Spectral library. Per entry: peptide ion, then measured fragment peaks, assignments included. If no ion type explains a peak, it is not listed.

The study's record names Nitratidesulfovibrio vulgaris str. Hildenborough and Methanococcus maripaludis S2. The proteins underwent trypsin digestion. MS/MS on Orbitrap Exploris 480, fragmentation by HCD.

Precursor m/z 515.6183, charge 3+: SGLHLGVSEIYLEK
102.055 22 imm. E
110.071 15 imm. H
117.067 5 a2+
129.103 19 y1-H2O+
130.086 10 y1-NH3+
136.076 31 imm. Y
145.062 4 b2+
147.113 18 y1+
189.087 14 internal SE-CO
199.070 8 internal SE-H2O
215.140 5 internal EI-CO
217.082 22 internal SE
240.134 7 b3-H2O+
243.135 7 internal EI
249.160 18 internal IY-CO
251.150 7 internal LH
258.146 27 b3+
276.156 34 y2+
277.156 26 internal IY
308.172 9 internal GLH
330.167 7 internal SEI
332.694 3 b7++
367.207 13 b8-H2O++
376.209 6 b8++
388.186 5 internal EIY-H2O
389.241 45 y3+
395.204 22 b4+
406.200 11 internal EIY
421.256 4 internal GLHL
431.726 4 b9-H2O++
432.228 4 y7-H2O++
480.294 9 a5+
508.290 24 b5+
537.313 7 a6+
547.302 6 b6-H2O+
552.304 100 y4+
565.310 52 b6+
635.346 4 b12++
636.383 19 a7+
644.353 4 y11++
664.379 50 b7+
665.387 78 y5+
733.400 24 b8-H2O+
751.411 18 b8+
776.421 12 y6-H2O+
794.429 20 y6+
852.458 5 a9+
862.443 21 b9-H2O+
880.456 37 b9+
881.461 43 y7+
993.538 8 b10+
1037.553 4 y9+
Confidence: very strong, 99%

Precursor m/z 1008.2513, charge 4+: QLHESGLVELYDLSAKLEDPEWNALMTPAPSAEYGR
104.053 3 imm. M
136.076 6 imm. Y
141.103 4 internal PA-CO
159.092 35 imm. W
169.098 5 internal PA
227.103 4 internal PE
233.096 4 internal MT
301.131 6 internal WN
372.167 4 internal WNA
379.211 5 b3+
390.189 13 y7++
395.207 4 y3+
413.183 4 internal PEW
474.235 10 y9++
497.255 6 b9++
524.761 8 y10++
527.228 7 internal PEWN
581.268 4 y11-H2O++
595.284 4 b5+
598.263 8 internal PEWNA
692.844 7 b12++
749.385 4 b13++
765.396 5 b7+
779.373 24 y7+
784.394 4 b14-NH3++
847.435 3 b8-NH3+
850.411 6 y8+
864.462 8 b8+
913.454 11 b24+++
913.788 25 b24+++ M+1
947.463 100 y9+
993.508 9 b9+
1013.526 9 b18++
1048.512 33 y10+
1071.061 15 b19++
1089.570 3 b10-NH3+
1106.585 6 b10+
1161.551 5 y11-H2O+
1175.101 4 b21-H2O++
1175.588 13 b21-NH3++
1179.554 27 y11+
1184.097 22 b21++
1184.599 38 b21++ M+1
1292.635 7 y12+
1361.175 4 b24-NH3++
1369.676 4 b24++
1370.183 9 b24++ M+1
Confidence: very strong, 99%

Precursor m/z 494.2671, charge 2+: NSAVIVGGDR
159.078 3 internal SA
174.088 14 a2+
175.120 15 y1+
184.072 4 b2-H2O+
185.057 2 b2-NH3+
185.166 4 internal VI-CO
202.083 48 b2+
213.161 4 internal VI
245.125 6 a3+
255.110 11 b3-H2O+
256.093 7 b3-NH3+
258.144 5 internal SAV
273.120 45 b3+
354.178 3 b4-H2O+
355.162 5 b4-NH3+
372.189 20 b4+
387.162 5 y4-NH3+
404.190 38 y4+
468.245 3 b5-NH3+
486.236 7 y5-NH3+
503.259 58 y5+
599.317 3 y6-NH3+
616.344 100 y6+
715.413 61 y7+
786.452 45 y8+
Confidence: very strong, 99%